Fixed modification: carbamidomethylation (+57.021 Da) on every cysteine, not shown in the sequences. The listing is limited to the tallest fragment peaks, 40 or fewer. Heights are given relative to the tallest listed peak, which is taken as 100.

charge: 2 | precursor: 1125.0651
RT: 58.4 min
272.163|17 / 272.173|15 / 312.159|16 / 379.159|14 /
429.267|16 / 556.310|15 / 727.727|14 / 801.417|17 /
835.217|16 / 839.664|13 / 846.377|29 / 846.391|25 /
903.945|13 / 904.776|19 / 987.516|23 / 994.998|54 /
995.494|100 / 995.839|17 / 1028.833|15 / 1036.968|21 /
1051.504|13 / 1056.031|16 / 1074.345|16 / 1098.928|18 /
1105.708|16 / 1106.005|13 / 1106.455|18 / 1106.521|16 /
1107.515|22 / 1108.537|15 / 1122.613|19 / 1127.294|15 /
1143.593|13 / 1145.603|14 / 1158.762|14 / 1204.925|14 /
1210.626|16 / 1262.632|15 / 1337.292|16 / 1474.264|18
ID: LFPVDSLSQGVFIGGTCQAPR
Confidence: 0.90
Modifications: only the fixed ones
Elemental formula: C100H157N27O30S
Calculated monoisotopic mass: 2248.1310 Da
Mass error: -6.8 ppm
Matched intensity: 32%
Backbone bonds with an ion: 4 of 20
Protein: CoB--CoM heterodisulfide reductase iron-sulfur subunit A (NEF87_002030, A0ABY6HQG4)
Position in protein: 527-547
Organism: Candidatus Lokiarchaeum
Order not fixed by the main ion series: L1-F2, P3-Q9, G10-I13, G14-A19, P20-R21
Fragment ions: 995.494 -> y19^2+ isotope, 994.998 -> y19^2+, 846.391 -> y8, 987.516 -> b9, 312.159 -> int. PVD, 272.173 -> y2, 1262.632 -> y12

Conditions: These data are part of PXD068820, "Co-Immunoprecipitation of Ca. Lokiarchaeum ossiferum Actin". Biological source: Candidatus Lokiarchaeum ossiferum. The sample: material: formaldehyde-crosslinked cell lysate; treatment: IgG beads (control); extract: immunoprecipitation, on-bead digest. Digested with trypsin. Acquisition instrument: timsTOF HT.